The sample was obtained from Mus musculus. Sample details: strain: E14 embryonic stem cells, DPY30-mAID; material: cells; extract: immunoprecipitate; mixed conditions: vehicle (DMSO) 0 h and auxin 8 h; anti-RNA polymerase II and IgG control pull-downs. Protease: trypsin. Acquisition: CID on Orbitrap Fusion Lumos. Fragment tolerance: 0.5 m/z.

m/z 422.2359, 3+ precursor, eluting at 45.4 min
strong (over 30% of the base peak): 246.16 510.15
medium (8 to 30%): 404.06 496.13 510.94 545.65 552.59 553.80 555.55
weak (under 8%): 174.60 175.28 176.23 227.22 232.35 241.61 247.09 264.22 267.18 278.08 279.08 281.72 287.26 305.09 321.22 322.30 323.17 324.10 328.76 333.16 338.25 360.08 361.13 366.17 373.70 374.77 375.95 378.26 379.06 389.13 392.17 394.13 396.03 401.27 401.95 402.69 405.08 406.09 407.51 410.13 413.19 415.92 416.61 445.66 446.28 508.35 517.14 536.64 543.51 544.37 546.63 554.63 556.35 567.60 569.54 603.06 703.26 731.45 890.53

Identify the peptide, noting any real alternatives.
(+304.21)-TRGEAAEAR, 0.99

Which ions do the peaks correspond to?
246.16 y2; 374.77 b4^2; 378.26 a1; 445.66 b6^2; 446.28 y4; 510.15 b7^2; 517.14 y5; 544.37 b2-18; 545.65 b8^2

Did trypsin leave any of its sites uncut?
The peptide has 1, after R2.

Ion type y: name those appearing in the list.
y2, y4 and y5.